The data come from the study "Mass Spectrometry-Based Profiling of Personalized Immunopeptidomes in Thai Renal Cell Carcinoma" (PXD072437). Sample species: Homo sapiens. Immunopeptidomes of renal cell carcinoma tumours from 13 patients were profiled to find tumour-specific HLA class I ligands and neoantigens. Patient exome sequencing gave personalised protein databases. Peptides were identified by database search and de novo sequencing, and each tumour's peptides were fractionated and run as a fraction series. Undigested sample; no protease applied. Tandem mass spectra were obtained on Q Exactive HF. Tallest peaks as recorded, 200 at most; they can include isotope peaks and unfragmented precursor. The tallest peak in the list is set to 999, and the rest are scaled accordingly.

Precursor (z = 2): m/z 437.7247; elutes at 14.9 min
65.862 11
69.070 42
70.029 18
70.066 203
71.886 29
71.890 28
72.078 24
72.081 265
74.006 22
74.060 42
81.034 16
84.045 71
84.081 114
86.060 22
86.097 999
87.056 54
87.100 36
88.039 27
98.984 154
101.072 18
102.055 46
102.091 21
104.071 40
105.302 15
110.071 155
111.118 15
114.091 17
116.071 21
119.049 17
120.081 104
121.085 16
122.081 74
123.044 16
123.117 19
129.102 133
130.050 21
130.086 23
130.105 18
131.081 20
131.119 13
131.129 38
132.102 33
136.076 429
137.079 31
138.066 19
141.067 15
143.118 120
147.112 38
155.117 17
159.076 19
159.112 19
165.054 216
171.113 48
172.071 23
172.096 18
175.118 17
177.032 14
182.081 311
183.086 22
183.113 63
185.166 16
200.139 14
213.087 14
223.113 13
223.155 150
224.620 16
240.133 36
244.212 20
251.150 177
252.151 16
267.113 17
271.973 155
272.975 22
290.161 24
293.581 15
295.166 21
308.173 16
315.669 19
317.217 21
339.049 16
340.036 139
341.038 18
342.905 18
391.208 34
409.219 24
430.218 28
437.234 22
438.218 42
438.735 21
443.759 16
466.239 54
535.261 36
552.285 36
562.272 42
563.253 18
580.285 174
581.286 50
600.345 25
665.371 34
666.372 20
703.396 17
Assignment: HIGTGNLY
Est. probability: 0.99
Monoisotopic mass: 873.4345 Da; Error: +0.4 ppm; Species: Homo sapiens; Observed mass: 873.435 Da
Annotated peaks:
m/z 74.06: T immonium
m/z 86.10: L/I immonium
m/z 87.06: N immonium
m/z 87.10: L/I immonium M+1
m/z 110.07: H immonium
m/z 131.08: int. GT-CO
m/z 136.08: Y immonium
m/z 137.08: Y immonium M+1
m/z 141.07: int. GT-H2O
m/z 143.12: int. IG-CO
m/z 159.08: int. GT
m/z 171.11: int. IG
m/z 172.07: int. GN
m/z 182.08: y(1)
m/z 183.09: y(1) M+1
m/z 223.16: a(2)
m/z 224.62: b(5)-H2O 2+
m/z 251.15: b(2)
m/z 252.15: b(2) M+1
m/z 290.16: b(3)-H2O
m/z 295.17: y(2)
m/z 308.17: b(3)
m/z 391.21: b(4)-H2O
m/z 409.22: b(4)
m/z 466.24: b(5)
m/z 552.29: a(6)
m/z 562.27: b(6)-H2O
m/z 563.25: b(6)-NH3
m/z 580.29: b(6)
m/z 581.29: b(6) M+1